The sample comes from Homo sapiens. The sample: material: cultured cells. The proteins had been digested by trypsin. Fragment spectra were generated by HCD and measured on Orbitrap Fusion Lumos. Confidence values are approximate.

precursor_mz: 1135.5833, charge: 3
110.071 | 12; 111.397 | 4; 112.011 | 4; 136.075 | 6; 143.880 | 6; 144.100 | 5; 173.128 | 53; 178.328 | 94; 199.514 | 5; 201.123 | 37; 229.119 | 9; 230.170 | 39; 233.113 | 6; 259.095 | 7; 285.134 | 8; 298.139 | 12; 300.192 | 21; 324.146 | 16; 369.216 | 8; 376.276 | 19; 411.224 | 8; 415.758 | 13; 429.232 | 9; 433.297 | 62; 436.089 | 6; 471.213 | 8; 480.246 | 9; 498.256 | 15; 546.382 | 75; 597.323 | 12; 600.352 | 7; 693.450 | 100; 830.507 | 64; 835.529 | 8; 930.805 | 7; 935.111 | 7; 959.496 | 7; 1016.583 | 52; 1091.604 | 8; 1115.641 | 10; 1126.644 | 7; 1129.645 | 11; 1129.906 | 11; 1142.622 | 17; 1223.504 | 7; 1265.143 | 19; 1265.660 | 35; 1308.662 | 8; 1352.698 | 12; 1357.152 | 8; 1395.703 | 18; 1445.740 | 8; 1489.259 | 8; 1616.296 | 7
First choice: SLVESVSSSPNK[TMT6plex]ESNEEEQVWHFLGK[TMT6plex]
Probability correct: 99%
Competing matches: none
Mods: a TMT 6/10/11-plex tag on K12 and a TMT 6/10/11-plex tag on K26
Elemental formula: C144[13C]8H236N36[15N]2O50
Share of listed intensity explained: 68%
Backbone bonds with an ion: 13 of 25
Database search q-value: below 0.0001
Organism: Homo sapiens
Order taken from the database: S1-L2, S5-V6, P10-Q19
Annotated peaks:
- 110.071: imm(H)
- 173.128: a2
- 201.123: b2
- 229.119: int(VE)
- 230.170: tag ion
- 285.134: int(HF)
- 300.192: b3
- 324.146: int(WH)
- 376.276: y1
- 411.224: b4-H2O
- 415.758: y5^2
- 429.232: b4
- 433.297: y2
- 471.213: int(WHF)
- 498.256: b5-H2O
- 546.382: y3
- 597.323: b6-H2O
- 693.450: y4
- 830.507: y5
- 1016.583: y6
- 1115.641: y7
- 1129.906: parent-NH3^3
- 1265.143: y17^2
- 1308.662: y18^2
- 1395.703: y20^2